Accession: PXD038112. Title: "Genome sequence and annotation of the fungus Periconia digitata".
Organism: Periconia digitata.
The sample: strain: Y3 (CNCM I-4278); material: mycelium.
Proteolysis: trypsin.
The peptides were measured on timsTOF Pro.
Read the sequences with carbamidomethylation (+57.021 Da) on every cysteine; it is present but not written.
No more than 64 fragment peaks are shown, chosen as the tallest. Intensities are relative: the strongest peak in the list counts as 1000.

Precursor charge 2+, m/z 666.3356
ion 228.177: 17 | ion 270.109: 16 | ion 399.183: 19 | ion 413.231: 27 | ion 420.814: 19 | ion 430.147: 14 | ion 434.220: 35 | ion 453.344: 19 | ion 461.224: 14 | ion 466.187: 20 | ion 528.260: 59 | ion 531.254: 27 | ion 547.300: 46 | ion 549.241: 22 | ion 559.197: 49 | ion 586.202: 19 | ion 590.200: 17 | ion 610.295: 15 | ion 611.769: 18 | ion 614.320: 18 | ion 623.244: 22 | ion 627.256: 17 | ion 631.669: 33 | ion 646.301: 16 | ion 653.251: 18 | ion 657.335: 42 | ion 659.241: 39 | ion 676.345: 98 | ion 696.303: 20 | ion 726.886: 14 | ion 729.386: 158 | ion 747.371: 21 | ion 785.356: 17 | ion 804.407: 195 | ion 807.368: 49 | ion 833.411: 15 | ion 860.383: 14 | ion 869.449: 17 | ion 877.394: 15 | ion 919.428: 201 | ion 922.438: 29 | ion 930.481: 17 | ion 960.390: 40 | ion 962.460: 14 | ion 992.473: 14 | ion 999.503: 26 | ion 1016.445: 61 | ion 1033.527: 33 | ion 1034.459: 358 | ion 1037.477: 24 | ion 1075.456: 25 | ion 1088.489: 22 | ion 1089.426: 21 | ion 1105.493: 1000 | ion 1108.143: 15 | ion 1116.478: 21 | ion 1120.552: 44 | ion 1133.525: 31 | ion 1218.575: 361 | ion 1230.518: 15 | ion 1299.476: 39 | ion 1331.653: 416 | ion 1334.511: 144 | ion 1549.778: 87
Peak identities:
ion	m/z
y11	1105.493
precursor	1331.653
y12	1218.575
y10	1034.459
y9	919.428
y8	804.407
y6	676.345
y10-H2O	1016.445
b5	528.260
y5	547.300
precursor-H2O++	657.335
y4	434.220
b4	413.231
b10	999.503
y7	747.371
b8	785.356
Candidate sequences: {"ILADDGAEITADK": "almost certain"}
PTMs: none
Precursor error: -3.7 ppm
Matched intensity: 68%
Backbone bonds with an ion: 10 of 12
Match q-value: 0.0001
Protein: Large ribosomal subunit protein P1 (PDIGIT_LOCUS11684, A0A9W4XNM5)
Protein's organism: Periconia digitata
Measured neutral mass: 1330.657 Da
Termini: one end was not made by the enzyme
Order taken from the database: A11-K13